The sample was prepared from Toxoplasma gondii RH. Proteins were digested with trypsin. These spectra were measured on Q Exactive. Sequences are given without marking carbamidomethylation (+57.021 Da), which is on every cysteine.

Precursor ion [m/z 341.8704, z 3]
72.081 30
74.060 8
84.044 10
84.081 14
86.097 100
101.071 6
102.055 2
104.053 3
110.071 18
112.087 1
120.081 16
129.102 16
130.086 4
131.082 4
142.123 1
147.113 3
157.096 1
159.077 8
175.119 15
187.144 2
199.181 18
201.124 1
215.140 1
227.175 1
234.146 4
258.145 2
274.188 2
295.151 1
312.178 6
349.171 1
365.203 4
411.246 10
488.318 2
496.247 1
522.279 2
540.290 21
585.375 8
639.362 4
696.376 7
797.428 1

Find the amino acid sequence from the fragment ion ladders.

The precursor's neutral mass is 1022.589 Da, given m/z 341.8704 and charge 3+.

In the y series, reading runs from the C-terminus and begins at water plus a proton (19.018):
y1 175.119: +156.101 = R
y2 312.178: +137.059 = H
y3 411.246: +99.068 = V
y4 540.290: +129.044 = E
y5 639.362: +99.072 = V
y6 696.376: +57.014 = G
y7 797.428: +101.052 = T
Intact peptide (MH+) less the final y ion: 226.17 = perhaps L/I + L/I

Reading, N- to C-terminus: [226.17 Da]TGVEVHR (unresolved stretches are given as masses).

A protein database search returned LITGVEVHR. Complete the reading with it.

226.17: LI, 226.168 by calculation
Peptide mass: 1022.587 Da (calculated).

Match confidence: 99%
Marked peaks:
72.08	immonium V
74.06	immonium T
84.04	immonium E-H2O
86.10	immonium L/I
102.06	immonium E
110.07	immonium H
112.09	immonium R-NH3
129.10	int(GV-CO)
131.08	int(TG-CO)
157.10	int(GV)
159.08	int(TG)
175.12	y1
187.14	int(IT-CO)
199.18	a2
215.14	int(IT)
227.18	b2
258.15	int(TGV)
295.15	y2-NH3
312.18	y2
411.25	y3
522.28	y4-H2O
540.29	y4
639.36	y5
696.38	y6
797.43	y7